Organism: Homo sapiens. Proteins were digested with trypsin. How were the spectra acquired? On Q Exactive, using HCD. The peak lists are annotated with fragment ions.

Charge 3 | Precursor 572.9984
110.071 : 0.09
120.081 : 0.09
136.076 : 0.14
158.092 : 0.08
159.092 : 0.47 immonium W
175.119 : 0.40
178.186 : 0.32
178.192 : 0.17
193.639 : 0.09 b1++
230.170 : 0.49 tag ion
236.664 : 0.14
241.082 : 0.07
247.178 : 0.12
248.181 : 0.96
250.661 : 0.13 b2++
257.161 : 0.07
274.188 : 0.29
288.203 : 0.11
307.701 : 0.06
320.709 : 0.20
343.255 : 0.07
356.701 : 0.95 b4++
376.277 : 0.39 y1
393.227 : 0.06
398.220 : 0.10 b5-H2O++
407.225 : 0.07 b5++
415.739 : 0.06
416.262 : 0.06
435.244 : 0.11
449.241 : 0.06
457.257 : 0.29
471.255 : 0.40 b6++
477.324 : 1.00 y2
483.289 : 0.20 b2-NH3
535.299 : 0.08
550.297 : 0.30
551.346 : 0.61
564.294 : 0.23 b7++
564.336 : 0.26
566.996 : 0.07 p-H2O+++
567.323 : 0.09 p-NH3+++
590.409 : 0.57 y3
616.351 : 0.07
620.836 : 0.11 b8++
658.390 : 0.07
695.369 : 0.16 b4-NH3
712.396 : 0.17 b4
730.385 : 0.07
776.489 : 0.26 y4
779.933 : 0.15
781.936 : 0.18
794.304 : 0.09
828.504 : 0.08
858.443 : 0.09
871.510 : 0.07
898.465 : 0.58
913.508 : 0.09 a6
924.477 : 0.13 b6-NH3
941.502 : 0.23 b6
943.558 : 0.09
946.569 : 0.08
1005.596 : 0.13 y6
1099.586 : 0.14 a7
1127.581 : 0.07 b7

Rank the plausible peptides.
[TMT6plex]-RNPDTQWITK[TMT6plex]
Probability: 0.99

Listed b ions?
b1, b2, b4, b5, b6, b7 and b8.